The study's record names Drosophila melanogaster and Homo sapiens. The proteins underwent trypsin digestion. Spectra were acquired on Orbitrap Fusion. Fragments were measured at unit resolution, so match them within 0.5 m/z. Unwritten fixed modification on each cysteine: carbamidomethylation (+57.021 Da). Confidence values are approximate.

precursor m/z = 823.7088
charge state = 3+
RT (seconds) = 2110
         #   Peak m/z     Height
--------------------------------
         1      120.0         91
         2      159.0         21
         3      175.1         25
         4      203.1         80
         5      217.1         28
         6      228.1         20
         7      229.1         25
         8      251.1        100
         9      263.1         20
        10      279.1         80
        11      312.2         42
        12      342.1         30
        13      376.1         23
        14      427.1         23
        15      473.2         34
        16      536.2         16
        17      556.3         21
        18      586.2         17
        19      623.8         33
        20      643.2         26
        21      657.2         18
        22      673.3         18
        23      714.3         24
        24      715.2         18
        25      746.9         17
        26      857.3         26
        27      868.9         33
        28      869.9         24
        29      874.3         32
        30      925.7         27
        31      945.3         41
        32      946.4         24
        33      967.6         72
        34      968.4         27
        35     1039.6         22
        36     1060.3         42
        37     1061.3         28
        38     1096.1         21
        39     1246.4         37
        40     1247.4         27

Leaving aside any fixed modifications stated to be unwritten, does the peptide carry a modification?
No reportable modification.

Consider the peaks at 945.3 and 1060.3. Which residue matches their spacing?
Measured gap 115.0 versus residue mass 115.0: a match to aspartate (D).

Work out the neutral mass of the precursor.
Neutral mass: 2468.105 Da; formula: (m/z − 1.00728) × 3.

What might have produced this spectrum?
FMLNNLEDFVWDACASHIMR - 99%

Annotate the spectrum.
y1 175.1 | y4 556.3 | y5 643.2 | y6 714.3 | y7 874.3 | y8 945.3 | y8 2+ 473.2 | y9 1060.3 | y10 1246.4 | y10 2+ 623.8 | y11 2+ 673.3 | y12 2+ 746.9 | y14 2+ 868.9 | y15 2+ 925.7 | y17 2+ 1039.6 | y18 2+ 1096.1 | b2 279.1 | y7-NH3 857.3 | a2 251.1 | imm. F 120.0 | imm. W 159.0 | y8 isotope 946.4 | y9 isotope 1061.3 | y10 isotope 1247.4

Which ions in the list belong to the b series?
b2.

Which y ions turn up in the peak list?
y1, y4, y5, y6, y7, y8, y9, y10, y11, y12, y14, y15, y17 and y18.

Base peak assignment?
The peak at m/z 251.1 belongs to a2, i.e. the first 2 residues (FM), charge 1+, minus CO.